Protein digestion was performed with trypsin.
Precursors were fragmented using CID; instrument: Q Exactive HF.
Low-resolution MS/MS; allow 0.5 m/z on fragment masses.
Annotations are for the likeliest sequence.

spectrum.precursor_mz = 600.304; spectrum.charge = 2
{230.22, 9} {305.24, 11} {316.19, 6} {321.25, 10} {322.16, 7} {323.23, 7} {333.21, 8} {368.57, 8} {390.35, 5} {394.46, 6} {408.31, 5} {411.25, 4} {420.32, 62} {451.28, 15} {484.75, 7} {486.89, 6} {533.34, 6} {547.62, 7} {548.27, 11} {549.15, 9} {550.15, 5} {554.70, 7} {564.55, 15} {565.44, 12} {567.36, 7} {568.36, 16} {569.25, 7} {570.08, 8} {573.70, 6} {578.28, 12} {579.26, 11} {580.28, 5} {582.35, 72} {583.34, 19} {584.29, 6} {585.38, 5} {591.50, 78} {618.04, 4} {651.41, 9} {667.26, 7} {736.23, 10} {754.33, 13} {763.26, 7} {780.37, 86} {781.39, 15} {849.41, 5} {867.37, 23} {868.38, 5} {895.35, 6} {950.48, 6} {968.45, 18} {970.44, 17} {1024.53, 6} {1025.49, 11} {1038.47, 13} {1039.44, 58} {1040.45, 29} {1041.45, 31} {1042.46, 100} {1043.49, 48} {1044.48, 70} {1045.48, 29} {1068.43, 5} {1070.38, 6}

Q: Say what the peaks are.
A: 316.19 is y3-NH3, 333.21 is y3, 420.32 is b1, 533.34 is y5, 580.28 is b2, 591.50 is precursor-H2O^2, 667.26 is b3, 736.23 is b4-H2O, 754.33 is b4, 763.26 is y7-NH3, 780.37 is y7, 781.39 is y7 iso1, 849.41 is b5-H2O, 867.37 is b5, 868.38 is b5 iso1, 950.48 is b6-H2O, 968.45 is b6, 1025.49 is b7

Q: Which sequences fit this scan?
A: [TMTpro]-DC[Carbamidomethyl]SSLTGR (secure)